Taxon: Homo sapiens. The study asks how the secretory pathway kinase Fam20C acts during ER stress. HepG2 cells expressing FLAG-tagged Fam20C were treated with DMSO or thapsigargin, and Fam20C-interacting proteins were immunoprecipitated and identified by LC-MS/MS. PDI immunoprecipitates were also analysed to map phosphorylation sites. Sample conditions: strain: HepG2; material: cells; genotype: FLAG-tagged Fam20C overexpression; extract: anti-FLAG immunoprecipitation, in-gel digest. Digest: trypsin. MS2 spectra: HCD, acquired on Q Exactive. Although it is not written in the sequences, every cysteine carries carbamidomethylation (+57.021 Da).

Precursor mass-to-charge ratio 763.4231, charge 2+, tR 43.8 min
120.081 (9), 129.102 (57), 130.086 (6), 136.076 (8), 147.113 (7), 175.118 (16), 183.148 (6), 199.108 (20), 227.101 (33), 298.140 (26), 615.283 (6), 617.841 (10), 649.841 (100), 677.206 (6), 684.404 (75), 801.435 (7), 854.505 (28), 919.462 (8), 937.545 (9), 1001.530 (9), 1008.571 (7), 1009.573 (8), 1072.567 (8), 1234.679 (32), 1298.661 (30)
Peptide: KVPEAM(ox)GLPEAVLR [strong]
PTMs: oxidation on M6
Matched intensity: 74%
Organism: Homo sapiens
Observed mass: 1524.832 Da
Residues whose order the peaks leave open: K1-V2, P3-E4, G7-L8, P9-L13
Ions assigned:
120.081 9 ?
129.102 57 ?
130.086 6 ?
136.076 8 ?
147.113 7 ?
175.118 16 y1
183.148 6 ?
199.108 20 internal-PE-CO
227.101 33 internal-PE
298.140 26 internal-PEA
615.283 6 ?
617.841 10 y12-CH4SO²⁺
649.841 100 y12²⁺
677.206 6 ?
684.404 75 y6
801.435 7 ?
854.505 28 y8
919.462 8 ?
937.545 9 y9-CH4SO
1001.530 9 y9
1008.571 7 ?
1009.573 8 ?
1072.567 8 y10
1234.679 32 y12-CH4SO
1298.661 30 y12